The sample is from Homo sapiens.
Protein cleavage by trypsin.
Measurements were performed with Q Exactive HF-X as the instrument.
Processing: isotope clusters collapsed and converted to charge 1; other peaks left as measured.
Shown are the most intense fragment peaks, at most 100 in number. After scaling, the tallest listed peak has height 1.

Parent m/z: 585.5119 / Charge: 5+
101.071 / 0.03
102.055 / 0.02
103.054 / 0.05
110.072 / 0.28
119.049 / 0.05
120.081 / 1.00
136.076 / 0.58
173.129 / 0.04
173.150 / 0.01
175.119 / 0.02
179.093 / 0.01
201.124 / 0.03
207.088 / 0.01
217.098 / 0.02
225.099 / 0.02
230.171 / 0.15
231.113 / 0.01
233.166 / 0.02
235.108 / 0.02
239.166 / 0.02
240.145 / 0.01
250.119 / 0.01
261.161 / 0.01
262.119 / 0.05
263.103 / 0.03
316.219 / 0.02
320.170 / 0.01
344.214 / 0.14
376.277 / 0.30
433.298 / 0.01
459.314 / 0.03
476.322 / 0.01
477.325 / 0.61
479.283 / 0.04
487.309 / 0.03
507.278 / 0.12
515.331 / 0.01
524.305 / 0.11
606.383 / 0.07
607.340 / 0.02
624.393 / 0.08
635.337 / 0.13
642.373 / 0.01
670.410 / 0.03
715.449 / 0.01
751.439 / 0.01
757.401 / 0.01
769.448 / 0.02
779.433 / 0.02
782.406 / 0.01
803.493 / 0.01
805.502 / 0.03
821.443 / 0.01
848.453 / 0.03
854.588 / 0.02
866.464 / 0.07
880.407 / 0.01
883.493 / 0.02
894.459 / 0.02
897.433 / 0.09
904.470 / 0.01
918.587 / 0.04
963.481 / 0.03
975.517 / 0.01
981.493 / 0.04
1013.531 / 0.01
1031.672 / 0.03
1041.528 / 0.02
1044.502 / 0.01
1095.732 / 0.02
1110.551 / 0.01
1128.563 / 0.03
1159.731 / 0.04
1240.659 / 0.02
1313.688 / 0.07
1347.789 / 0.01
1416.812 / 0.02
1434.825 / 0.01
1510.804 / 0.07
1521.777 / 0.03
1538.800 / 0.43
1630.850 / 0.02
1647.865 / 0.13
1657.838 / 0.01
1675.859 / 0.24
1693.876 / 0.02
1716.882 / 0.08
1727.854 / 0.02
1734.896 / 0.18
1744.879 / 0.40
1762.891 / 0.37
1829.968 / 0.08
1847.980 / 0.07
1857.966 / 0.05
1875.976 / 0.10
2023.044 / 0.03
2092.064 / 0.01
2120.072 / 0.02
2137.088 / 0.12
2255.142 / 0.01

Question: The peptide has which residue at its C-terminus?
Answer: The residue is lysine (K).

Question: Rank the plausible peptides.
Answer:
#1 [TMT6plex]-NYQFDFLRPQHSLFNYFTK[TMT6plex] - 99%

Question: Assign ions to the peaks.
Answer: 101.071 = immonium Q, 110.072 = immonium H, 120.081 = immonium F, 136.076 = immonium Y, 173.129 = SL-CO internal, 201.124 = SL internal, 207.088 = HS-H2O internal, 225.099 = HS internal, 230.171 = whole tag, 233.166 = FL-CO internal, 235.108 = FD-CO internal, 239.166 = y2++, 261.161 = FL internal, 262.119 = FN internal, 263.103 = FD internal, 316.219 = a1, 344.214 = b1, 376.277 = y1, 459.314 = y2-H2O, 477.325 = y2, 479.283 = a2, 507.278 = b2, 606.383 = y3-H2O, 607.340 = a3, 624.393 = y3, 635.337 = b3, 757.401 = y10++, 769.448 = y4-H2O, 782.406 = b4, 880.407 = b5-NH3, 883.493 = y5-H2O, 897.433 = b5, 1044.502 = b6, 1313.688 = b8, 1510.804 = a10, 1521.777 = b10-NH3, 1538.800 = b10, 1647.865 = a11, 1657.838 = b11-H2O, 1675.859 = b11, 1734.896 = a12, 1744.879 = b12-H2O, 1762.891 = b12, 1847.980 = a13, 1857.966 = b13-H2O, 1875.976 = b13, 2023.044 = b14, 2120.072 = b15-NH3, 2137.088 = b15

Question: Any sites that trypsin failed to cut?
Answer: There are none.